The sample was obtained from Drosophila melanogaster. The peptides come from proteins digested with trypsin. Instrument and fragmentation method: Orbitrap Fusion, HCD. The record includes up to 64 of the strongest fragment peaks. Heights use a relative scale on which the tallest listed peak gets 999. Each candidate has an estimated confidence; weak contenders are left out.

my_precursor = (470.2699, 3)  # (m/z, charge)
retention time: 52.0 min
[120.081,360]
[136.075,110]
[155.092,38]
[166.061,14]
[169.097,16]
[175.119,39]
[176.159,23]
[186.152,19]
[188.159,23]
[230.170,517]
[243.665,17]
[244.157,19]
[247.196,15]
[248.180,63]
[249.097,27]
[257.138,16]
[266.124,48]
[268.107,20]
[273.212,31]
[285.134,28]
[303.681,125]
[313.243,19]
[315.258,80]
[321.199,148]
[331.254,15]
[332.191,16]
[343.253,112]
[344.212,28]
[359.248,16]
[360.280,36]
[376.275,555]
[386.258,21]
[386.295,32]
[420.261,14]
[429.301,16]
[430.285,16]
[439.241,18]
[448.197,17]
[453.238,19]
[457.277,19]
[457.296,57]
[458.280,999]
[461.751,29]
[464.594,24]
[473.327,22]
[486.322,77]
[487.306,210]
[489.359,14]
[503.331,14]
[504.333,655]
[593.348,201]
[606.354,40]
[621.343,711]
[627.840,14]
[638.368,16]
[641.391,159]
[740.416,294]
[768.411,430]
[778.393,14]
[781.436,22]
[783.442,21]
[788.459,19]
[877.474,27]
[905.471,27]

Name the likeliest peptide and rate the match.
(tmt)-LDYFHQK(tmt), probability 99%

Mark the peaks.
458.28 b2, 621.34 b3, 504.33 y2, 376.28 y1, 230.17 tag ion, 768.41 b4, 120.08 immonium F, 740.42 a4, 487.31 y2-NH3, 593.35 a3, 641.39 y3, 321.20 y3 2+, 343.25 b1, 136.08 immonium Y, 315.26 a1, 486.32 y2-H2O, 266.12 HQ internal, 285.13 FH internal, 877.47 a5, 905.47 b5, 464.59 parent-NH3 3+, 453.24 b5 2+, 788.46 y4, 244.16 y2-NH3 2+, 448.20 YFH internal, 257.14 FH-CO internal, 430.29 a2, 359.25 y1-NH3

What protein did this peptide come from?
PDZ and LIM domain protein Zasp (Zasp52, A1ZA47), residues 1161 to 1167.

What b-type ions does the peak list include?
b1, b2, b3, b4 and b5.